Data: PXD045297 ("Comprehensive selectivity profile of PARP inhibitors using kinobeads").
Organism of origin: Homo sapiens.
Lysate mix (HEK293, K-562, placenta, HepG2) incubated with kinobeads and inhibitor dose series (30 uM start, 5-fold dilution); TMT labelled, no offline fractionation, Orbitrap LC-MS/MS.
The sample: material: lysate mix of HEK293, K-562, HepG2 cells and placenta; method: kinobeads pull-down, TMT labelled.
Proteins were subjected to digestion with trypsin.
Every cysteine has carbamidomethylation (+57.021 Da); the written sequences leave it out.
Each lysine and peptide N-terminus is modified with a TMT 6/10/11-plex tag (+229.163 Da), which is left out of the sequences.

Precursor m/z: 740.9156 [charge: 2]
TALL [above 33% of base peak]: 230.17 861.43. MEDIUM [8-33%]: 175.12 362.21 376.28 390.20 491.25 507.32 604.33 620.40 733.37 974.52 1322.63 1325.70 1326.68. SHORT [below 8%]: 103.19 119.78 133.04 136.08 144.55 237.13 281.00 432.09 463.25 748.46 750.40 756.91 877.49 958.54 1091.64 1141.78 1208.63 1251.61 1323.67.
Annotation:
376.28 → y1 +K
507.32 → y2 +M
620.40 → y3 +I
748.46 → y4 +Q
1091.64 → y7 +TLE
390.20 → b1 +C
491.25 → b2 +T
604.33 → b3 +L
733.37 → b4 +E
861.43 → b5 +Q
974.52 → b6 +I
362.21 → a1
463.25 → a2
133.04 → immonium C(cam)
230.17 → whole tag
Hits:
  CTLEQIMK (0.99)
Modifications: only the fixed ones; Calculated monoisotopic mass: 1479.8195 Da; Precursor error: -1.9 ppm; Matched intensity: 71%; Backbone bonds with an ion: 7 of 7; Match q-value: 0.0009; Protein match: MAP/microtubule affinity-regulating kinase 4 (MARK4, Q96L34); Position in protein: 299-306